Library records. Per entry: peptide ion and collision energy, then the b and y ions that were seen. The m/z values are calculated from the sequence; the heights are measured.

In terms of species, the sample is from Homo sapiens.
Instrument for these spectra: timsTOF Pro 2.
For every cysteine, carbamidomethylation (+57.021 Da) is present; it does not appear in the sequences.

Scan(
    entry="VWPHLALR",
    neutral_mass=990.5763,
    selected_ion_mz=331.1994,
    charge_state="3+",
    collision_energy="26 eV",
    peaks=[(288.203, 2537, "y2"), (305.195, 2222, "y5++"), (353.722, 2271, "y6++"), (359.240, 4492, "y3"), (472.324, 10000, "y4"), (609.383, 1305, "y5"), (706.436, 3672, "y6")]
)

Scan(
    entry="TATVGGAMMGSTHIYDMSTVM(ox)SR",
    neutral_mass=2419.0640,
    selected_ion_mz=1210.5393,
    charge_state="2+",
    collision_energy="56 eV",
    peaks=[(409.186, 6978, "y3"), (609.302, 6045, "y5"), (827.375, 8486, "y7"), (964.423, 10000, "b11"), (1202.529, 7905, "b13"), (1218.549, 9766, "y10"), (1355.608, 7324, "y11")]
)

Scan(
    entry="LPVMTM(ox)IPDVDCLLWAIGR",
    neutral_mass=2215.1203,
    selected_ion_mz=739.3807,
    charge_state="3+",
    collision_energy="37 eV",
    peaks=[(301.674, 4014, "y5++"), (345.224, 3149, "y3"), (416.262, 1799, "y4"), (441.253, 1730, "b4"), (542.301, 1592, "b5"), (602.341, 10000, "y5"), (689.336, 9448, "b6"), (707.861, 2871, "y12++"), (715.425, 6333, "y6"), (802.420, 4119, "b7"), (828.509, 2318, "y7"), (988.540, 1661, "y8"), (1014.500, 3875, "b9"), (1103.567, 1211, "y9"), (1113.568, 3079, "b10"), (1228.595, 1973, "b11"), (1388.626, 2180, "b12")]
)

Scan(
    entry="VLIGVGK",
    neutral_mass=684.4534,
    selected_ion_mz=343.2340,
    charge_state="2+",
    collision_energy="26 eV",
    peaks=[(204.134, 10000, "y2"), (303.203, 4133, "y3"), (360.224, 6035, "y4"), (473.308, 6113, "y5"), (586.392, 8677, "y6")]
)

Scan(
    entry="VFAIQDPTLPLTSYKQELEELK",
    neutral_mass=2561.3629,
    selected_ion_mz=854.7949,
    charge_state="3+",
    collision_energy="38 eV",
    peaks=[(318.181, 3235, "b3"), (431.265, 3533, "b4"), (631.366, 3135, "y5"), (674.351, 6069, "b6"), (760.409, 3682, "y6"), (789.425, 5820, "y13++"), (872.451, 2140, "b8"), (888.467, 3135, "y7"), (945.017, 8110, "y16++"), (1002.530, 3284, "y17++"), (1066.560, 10000, "y18++"), (1123.102, 3481, "y19++"), (1158.620, 6816, "y20++"), (1179.626, 4827, "y9"), (1266.658, 3979, "y10"), (1383.752, 2686, "b13")]
)

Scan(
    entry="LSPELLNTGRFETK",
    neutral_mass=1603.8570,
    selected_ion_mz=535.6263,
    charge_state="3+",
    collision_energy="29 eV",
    peaks=[(476.746, 8818, "y8++"), (524.271, 7793, "y4"), (533.288, 10000, "y9++"), (589.830, 8662, "y10++"), (654.351, 9214, "y11++"), (702.878, 4331, "y12++"), (737.394, 2362, "y6"), (746.394, 5435, "y13++"), (952.485, 6299, "y8"), (1065.569, 7085, "y9"), (1178.653, 4802, "y10")]
)

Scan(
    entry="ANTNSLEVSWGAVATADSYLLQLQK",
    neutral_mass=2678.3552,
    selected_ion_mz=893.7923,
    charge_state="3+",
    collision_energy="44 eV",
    peaks=[(275.171, 10000, "y2"), (388.255, 8809, "y3"), (516.314, 5130, "y4"), (601.294, 5812, "b6"), (629.398, 4873, "y5"), (742.482, 3162, "y6"), (829.405, 5044, "b8"), (905.545, 2565, "y7"), (992.578, 5729, "y8"), (1102.516, 2223, "b10"), (1107.604, 4446, "y9"), (1159.538, 2479, "b11"), (1178.642, 1967, "y10"), (1230.575, 5385, "b12"), (1279.689, 1710, "y11"), (1350.726, 4105, "y12")]
)

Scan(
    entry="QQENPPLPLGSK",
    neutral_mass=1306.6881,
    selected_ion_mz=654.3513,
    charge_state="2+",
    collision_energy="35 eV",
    peaks=[(147.113, 523, "y1"), (257.124, 7383, "b2"), (501.303, 5117, "y5"), (711.440, 2617, "y7"), (807.400, 3198, "b7"), (808.493, 10000, "y8"), (1051.578, 1744, "y10")]
)

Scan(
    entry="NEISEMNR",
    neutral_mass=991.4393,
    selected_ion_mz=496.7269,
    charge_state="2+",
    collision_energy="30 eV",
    peaks=[(244.093, 1138, "b2"), (357.177, 2463, "b3"), (420.202, 2610, "y3"), (549.245, 3159, "y4"), (636.277, 10000, "y5"), (749.361, 5488, "y6"), (878.404, 803, "y7")]
)

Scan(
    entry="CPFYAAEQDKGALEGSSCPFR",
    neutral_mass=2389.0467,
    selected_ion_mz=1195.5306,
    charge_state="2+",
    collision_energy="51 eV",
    peaks=[(405.159, 10000, "b3"), (568.222, 8877, "b4"), (639.260, 4719, "b5"), (839.339, 7754, "b7"), (967.398, 9663, "b8")]
)